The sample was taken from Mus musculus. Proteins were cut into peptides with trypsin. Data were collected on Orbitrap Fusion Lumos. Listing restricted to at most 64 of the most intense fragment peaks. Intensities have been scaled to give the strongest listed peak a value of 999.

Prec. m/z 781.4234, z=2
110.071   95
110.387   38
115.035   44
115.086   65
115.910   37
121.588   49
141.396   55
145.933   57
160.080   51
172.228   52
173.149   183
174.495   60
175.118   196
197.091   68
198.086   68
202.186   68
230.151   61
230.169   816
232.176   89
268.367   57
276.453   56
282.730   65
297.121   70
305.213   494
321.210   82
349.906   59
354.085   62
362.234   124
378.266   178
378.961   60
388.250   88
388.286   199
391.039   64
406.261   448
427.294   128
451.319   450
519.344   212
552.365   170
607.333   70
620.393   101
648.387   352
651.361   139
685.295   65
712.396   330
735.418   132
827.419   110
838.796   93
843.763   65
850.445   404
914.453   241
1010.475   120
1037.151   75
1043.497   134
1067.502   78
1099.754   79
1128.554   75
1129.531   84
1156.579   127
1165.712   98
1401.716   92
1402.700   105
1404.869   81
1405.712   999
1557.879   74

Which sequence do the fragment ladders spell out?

The precursor m/z of 781.4234 at charge 2+ translates to a neutral mass of 1560.832 Da.

y ladder from the C-terminus, baseline water + proton = 19.018:
y1 451.319: +432.301 = K(+304.21)
y2 552.365: +101.046 = T
y3 712.396: +160.031 = C(+57.02)
y4 827.419: +115.023 = D
y5 914.453: +87.034 = S
y6 1043.497: +129.044 = E
y7 1156.579: +113.082 = L/I
Subtract the last y ion from the whole peptide (MH+): 405.26 = T with the terminal +304.21

Reading from the N-terminal end, the b series starts at a proton (1.007):
b1 406.261: +405.254 = T with the terminal +304.21
b2 519.344: +113.083 = L/I
b3 648.387: +129.043 = E
b4 735.418: +87.031 = S
b5 850.445: +115.027 = D
b6 1010.475: +160.030 = C(+57.02)
MH+ less water exceeds the last b ion by 533.35, corresponding to a gap that could be K(+304.21) + T

For the matched peptide, [TMTpro]-TLESDC[Carbamidomethyl]TK[TMTpro], the calculated mass is 1560.831 Da. Caveat: nothing in these steps tells L from I.

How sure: near certain
Peak assignments:
cleaved tag 305.21
a1 378.27
b1 406.26
y1 451.32
b2 519.34
y2 552.37
a3 620.39
b3 648.39
y3 712.40
b4 735.42
y4 827.42
b5 850.45
y5 914.45
b6 1010.48
y6 1043.50
y7 1156.58